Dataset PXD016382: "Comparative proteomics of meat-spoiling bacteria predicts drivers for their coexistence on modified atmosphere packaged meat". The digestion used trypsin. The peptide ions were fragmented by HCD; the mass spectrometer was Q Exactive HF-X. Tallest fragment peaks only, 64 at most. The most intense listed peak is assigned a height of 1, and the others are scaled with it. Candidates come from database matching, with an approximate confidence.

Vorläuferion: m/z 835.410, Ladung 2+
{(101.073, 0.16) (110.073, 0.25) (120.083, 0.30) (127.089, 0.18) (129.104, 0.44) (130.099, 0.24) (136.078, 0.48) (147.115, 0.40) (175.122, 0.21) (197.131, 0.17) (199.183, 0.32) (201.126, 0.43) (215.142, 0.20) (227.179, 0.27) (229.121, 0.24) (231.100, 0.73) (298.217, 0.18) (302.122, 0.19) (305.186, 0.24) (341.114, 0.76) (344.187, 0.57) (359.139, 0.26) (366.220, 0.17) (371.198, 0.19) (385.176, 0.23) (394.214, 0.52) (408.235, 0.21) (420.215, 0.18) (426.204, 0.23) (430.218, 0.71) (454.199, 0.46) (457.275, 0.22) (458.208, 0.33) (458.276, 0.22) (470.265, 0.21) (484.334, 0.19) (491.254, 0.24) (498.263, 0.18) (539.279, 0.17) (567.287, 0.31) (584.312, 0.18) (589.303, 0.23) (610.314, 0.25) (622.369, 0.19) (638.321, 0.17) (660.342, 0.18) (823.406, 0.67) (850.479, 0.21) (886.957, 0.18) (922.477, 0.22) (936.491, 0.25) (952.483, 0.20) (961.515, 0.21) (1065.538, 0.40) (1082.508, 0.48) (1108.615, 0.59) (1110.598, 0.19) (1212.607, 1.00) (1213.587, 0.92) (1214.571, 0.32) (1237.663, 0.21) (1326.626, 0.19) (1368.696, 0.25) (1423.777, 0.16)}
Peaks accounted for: 175.122 = y1 | 589.303 = y5 | 660.342 = y6 | 823.406 = y7 | 922.477 = y8 | 1082.508 = y9 | 1326.626 = y11 | 231.100 = b2 | 344.187 = b3 | 457.275 = b4 | 136.078 = imm Y
Peptide call: TEILMC(cam)VYAGDIER [99%]
PTMs: carbamidomethylation on C6
Chemical formula: C71H116N18O24S2
Calculated monoisotopic mass: 1668.7851 Da
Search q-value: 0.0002
From protein: DUF1846 domain-containing protein (BTBSAS_50129, A0A1D2LNM7)